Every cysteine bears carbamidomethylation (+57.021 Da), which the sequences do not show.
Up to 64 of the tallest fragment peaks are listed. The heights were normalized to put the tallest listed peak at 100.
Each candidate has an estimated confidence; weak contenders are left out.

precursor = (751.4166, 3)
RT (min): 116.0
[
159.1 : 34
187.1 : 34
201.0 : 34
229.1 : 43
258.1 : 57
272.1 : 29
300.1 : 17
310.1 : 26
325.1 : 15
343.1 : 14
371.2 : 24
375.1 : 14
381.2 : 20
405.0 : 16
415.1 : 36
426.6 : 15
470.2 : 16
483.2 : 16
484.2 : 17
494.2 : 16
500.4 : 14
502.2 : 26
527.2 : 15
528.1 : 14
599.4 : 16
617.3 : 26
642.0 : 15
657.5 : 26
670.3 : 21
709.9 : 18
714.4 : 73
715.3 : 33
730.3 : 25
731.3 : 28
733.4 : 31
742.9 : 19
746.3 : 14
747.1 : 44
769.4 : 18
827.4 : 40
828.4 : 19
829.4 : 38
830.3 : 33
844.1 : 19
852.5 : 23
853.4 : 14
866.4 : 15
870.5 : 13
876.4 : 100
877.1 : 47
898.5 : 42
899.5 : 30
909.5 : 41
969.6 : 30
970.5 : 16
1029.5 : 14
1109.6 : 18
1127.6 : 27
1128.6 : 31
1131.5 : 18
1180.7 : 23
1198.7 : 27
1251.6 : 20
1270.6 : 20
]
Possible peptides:
* VEWIAAVTIAAGTAAIGYLAYK (confidence 99%)
PTMs: none
Chemical formula: C107H166N24O29
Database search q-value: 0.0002
Source protein: CDGSH iron-sulfur domain-containing protein 1 (CISD1, Q9NZ45)
Position in protein: 11-32
Order not fixed by the main ion series: V1-E2, I4-A5, I9-A10, G12-T13, A15-I16, Y21-K22
Peak assignments: imm. W 159.1 | a2 201.0 | b2 229.1 | y2 310.1 | y3 381.2 | b3 415.1 | y4 494.2 | b5 599.4 | y5 657.5 | b6 670.3 | y6 714.4 | y6 isotope 715.3 | b7 769.4 | y7 or y17^2+ 827.4 | b8-H2O 852.5 | b8-H2O isotope 853.4 | b8 870.5 | y8 898.5 | y8 isotope 899.5 | y9 969.6 | y9 isotope 970.5 | y11-H2O 1109.6 | y11 1127.6 | y12-H2O 1180.7 | y12 1198.7

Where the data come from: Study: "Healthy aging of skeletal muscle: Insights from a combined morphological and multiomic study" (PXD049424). Species sampled: Homo sapiens. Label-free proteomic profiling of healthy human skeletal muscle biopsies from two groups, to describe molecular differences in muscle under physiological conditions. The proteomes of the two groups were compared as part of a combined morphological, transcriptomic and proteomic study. Sample details: material: skeletal muscle biopsy; clinical group: healthy (no neuromuscular disorder); extract: whole tissue protein lysate, tryptic digest. The proteins underwent trypsin digestion. Precursors were fragmented using HCD; instrument: Orbitrap Fusion Lumos. Fragment masses are of low resolution, good to about 0.5 m/z.